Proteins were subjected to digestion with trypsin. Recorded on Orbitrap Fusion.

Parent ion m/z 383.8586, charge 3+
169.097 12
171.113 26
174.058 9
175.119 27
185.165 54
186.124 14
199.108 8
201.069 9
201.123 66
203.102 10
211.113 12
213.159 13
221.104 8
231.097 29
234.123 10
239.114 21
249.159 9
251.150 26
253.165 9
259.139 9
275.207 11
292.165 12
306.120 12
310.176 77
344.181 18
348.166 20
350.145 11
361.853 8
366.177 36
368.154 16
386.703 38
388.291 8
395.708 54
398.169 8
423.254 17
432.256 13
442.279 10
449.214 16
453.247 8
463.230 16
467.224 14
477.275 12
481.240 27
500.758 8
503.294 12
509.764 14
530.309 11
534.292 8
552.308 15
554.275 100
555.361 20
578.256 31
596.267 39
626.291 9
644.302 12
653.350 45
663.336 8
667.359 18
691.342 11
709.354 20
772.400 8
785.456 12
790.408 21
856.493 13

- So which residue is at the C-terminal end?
  Lysine (K)

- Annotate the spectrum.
  * 310.18 = y(2) +YK
* 552.31 = y(4) +EI
* 653.35 = y(5) +T
* 790.41 = y(6) +H
* 395.71 = y(6)++
* 509.76 = y(8)++ +DL
* 292.17 = y(2)-H2O
* 534.29 = y(4)-H2O
* 772.40 = y(6)-H2O
* 386.70 = y(6)-H2O++
* 500.76 = y(8)-H2O++
* 344.18 = int TEI
* 350.15 = int HTE-H2O
* 366.18 = int DLH
* 368.15 = int HTE
* 467.22 = int DLHT
* 481.24 = int LHTE

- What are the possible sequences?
  MDLHTEIYK
ID confidence: confident, 99%
Lower-ranked matches: none

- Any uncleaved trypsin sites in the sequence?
  It has none.

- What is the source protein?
  UDP-3-O-acylglucosamine N-acyltransferase (lpxD, Q5LS40, Ruegeria pomeroyi), residues 329 to 337.